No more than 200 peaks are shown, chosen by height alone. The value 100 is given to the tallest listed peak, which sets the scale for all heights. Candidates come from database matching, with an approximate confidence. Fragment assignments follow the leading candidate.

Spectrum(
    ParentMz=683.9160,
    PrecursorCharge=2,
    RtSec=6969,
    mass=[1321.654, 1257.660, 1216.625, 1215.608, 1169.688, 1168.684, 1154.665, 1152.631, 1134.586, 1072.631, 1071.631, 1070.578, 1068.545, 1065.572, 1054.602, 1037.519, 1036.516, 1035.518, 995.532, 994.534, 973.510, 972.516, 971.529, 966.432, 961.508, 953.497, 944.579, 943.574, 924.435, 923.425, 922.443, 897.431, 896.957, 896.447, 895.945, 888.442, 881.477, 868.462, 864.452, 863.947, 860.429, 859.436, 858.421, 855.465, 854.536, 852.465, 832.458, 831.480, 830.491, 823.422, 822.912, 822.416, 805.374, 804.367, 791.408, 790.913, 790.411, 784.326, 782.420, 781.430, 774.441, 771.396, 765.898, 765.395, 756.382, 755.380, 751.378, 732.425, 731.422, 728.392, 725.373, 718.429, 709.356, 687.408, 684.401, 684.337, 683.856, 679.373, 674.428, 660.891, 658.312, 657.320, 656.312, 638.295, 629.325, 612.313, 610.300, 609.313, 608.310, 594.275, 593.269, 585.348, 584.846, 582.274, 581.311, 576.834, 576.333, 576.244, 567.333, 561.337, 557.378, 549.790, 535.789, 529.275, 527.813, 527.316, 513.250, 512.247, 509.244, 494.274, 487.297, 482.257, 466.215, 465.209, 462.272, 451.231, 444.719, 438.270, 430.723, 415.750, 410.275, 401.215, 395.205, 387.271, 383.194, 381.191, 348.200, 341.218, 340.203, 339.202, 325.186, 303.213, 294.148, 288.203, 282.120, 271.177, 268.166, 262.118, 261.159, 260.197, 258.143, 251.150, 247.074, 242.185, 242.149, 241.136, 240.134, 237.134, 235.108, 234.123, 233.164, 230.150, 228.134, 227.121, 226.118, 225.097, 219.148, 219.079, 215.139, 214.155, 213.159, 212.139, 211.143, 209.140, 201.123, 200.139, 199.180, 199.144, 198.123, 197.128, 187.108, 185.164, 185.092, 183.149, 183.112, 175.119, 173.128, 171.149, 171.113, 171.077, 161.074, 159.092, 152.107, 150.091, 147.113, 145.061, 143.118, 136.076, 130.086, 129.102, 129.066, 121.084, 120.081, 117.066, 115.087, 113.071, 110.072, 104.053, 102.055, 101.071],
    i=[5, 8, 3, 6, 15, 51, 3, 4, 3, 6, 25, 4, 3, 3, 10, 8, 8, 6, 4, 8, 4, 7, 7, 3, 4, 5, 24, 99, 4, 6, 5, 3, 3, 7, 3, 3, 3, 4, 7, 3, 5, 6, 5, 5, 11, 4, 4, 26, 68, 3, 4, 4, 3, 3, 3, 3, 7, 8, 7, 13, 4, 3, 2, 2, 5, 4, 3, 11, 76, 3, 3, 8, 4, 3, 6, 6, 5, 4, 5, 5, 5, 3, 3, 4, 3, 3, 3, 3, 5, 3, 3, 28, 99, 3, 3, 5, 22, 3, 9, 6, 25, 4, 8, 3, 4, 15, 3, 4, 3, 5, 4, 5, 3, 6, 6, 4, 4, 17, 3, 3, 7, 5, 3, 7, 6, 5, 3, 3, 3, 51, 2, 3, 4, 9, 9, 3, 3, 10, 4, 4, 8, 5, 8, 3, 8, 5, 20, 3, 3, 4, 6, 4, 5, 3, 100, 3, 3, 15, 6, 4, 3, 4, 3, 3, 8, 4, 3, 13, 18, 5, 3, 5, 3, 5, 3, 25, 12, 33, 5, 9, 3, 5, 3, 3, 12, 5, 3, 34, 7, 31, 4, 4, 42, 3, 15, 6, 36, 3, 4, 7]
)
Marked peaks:
y1: 175.119
y2: 288.203
y3: 387.271
y5: 557.378
y6: 731.422
y7: 830.491
y7(2+): 415.750
y8: 943.574
y9: 1071.631
y10: 1168.684
y10(2+): 584.846
b2: 199.144
y2-17: 271.177
y9-17: 1054.602
y10-17(2+): 576.333
a2: 171.149
internal VPQ: 325.186
internal PQL: 339.202
internal QLV: 341.218
internal VPQL: 438.270
internal PQLVC(pam): 612.313
immonium Q: 101.071
internal PQL 13C: 340.203
y10-17(2+) 13C: 576.834
y10(2+) 13C: 585.348
y6 13C: 732.425
y8 13C: 944.579
y9 13C: 1072.631
y10 13C: 1169.688
Ranking: {"VVPQLVC(pam)GLVLR": 0.90}
PTMs: propionamide on C7 | Chemical formula: C62H111N17O15S | Theoretical neutral mass: 1365.8166 Da | Matched intensity: 40% | Bonds covered: 9 of 11 | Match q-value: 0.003 | Protein match: Pulmonary surfactant-associated protein B (Sftpb, P50405) | Protein positions: 256-267 | Protein's organism: Mus musculus | Precursor neutral mass: 1365.817 Da | Order taken from the database: G8-L9

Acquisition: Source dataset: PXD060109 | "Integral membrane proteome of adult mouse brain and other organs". The sample was sourced from Mus musculus. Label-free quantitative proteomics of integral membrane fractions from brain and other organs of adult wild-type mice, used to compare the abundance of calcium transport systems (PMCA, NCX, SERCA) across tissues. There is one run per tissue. Sample conditions: genotype: wild type; material: lung; extract: integral membrane fraction (carbonate-extracted); time: adult. The proteins were cleaved with trypsin.